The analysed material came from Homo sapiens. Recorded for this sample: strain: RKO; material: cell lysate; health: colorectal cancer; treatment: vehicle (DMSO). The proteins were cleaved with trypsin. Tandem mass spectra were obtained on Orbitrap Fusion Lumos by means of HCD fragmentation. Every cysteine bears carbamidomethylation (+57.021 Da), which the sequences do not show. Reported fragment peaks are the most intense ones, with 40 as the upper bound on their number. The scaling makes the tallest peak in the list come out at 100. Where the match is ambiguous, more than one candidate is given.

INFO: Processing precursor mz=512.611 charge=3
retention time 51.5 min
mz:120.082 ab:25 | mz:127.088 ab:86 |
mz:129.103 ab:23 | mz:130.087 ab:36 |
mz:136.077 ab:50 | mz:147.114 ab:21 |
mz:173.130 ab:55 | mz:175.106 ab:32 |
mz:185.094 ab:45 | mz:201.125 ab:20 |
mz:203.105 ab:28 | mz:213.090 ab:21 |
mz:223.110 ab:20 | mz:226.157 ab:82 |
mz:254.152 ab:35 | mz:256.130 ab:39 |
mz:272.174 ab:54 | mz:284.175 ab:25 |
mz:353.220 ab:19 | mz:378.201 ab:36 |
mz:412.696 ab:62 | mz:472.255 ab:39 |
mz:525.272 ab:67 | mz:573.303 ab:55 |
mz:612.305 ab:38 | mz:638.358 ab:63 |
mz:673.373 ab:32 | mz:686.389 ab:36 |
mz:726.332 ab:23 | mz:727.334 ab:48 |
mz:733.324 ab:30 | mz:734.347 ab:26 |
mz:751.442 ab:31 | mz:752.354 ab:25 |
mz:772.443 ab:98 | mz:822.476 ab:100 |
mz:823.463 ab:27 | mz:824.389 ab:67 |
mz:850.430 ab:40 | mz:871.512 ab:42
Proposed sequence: RCLYASVLTAQ(+0.98)PR
Posterior probability: 0.75
Could also be: none close
Precursor neutral mass: 1534.811 Da
Fragment assignments: 136.077 -> Imm-Y | 272.174 -> y2 | 472.255 -> y4 | 573.303 -> y5 | 686.389 -> y6 | 850.430 -> b7